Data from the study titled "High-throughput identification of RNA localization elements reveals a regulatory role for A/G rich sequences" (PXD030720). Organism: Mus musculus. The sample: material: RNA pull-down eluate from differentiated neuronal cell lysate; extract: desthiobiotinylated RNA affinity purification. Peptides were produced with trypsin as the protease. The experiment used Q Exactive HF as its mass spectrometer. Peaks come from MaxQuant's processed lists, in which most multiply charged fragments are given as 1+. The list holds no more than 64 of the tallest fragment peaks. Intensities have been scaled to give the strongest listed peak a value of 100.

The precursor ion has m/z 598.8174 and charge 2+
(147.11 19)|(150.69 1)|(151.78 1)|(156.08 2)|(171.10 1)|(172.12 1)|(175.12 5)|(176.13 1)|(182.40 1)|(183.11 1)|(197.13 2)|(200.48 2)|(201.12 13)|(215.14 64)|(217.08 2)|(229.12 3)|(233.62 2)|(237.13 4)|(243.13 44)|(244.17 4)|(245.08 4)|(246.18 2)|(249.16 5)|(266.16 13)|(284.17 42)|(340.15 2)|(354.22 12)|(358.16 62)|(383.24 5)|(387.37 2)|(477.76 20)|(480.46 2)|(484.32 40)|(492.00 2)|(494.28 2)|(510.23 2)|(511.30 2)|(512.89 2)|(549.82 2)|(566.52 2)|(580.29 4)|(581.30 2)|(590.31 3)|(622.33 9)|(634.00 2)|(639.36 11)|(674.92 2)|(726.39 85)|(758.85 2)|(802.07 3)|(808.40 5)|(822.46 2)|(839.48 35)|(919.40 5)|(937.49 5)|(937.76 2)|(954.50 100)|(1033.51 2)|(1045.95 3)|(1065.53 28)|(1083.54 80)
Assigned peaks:
y1: 147.11
internal-LS-18: 183.11
internal-LS: 201.12
a2: 215.14
internal-ED-28: 217.08
internal-DL: 229.12
internal-VH: 237.13
b2: 243.13
internal-ED: 245.08
y2-18: 266.16
y2: 284.17
b3-18: 340.15
b3: 358.16
y3: 383.24
y8^2: 477.76
y4-17: 494.28
y4: 511.30
y5-17: 622.33
y5: 639.36
y6: 726.39
y7: 839.48
y8: 954.50
y9-18: 1065.53
y9: 1083.54
Top hit: IEDLSQQVHK [secure, 99%]
Monoisotopic mass: 1195.6197 Da
Bonds covered: 9 of 9
Source protein: NAC-alpha domain-containing protein 1 (Nacad, Q5SWP3)
Protein positions: 1412-1421
Taxon: Mus musculus
Measured neutral mass: 1195.620 Da
Order taken from the database: none